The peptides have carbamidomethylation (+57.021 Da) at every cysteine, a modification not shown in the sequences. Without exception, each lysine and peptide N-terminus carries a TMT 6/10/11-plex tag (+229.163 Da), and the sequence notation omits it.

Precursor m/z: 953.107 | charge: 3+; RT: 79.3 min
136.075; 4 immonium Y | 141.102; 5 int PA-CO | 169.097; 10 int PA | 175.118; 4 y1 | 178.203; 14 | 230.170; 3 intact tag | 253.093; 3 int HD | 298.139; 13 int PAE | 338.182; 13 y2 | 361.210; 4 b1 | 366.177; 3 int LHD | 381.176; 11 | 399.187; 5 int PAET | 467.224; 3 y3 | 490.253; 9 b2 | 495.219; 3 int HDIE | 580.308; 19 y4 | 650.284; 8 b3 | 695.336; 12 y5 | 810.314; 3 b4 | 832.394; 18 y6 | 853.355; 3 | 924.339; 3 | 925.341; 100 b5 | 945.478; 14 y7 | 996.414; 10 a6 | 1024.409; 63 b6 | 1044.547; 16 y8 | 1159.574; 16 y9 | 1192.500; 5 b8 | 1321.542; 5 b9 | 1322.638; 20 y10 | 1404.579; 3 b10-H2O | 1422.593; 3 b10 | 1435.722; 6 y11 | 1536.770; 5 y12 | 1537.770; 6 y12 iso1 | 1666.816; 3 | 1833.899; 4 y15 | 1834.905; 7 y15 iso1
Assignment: MECCDVPAETLYDVLHDIEYR [secure, 99%]
Modified residues: only the fixed ones
Residues whose order the peaks leave open: P7-A8

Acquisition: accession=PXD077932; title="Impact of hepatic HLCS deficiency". The sample derives from Mus musculus. Sample details: run type: fraction series; material: liver; genotype: Hlcs floxed; time: 24 h fasted; tmt mix: eGFP-injected control and iCre-injected Hlcs liver knockout; fraction: 18. Enzymatic digestion was performed using trypsin. Fragmentation was carried out by HCD, with Orbitrap Fusion Lumos as the instrument.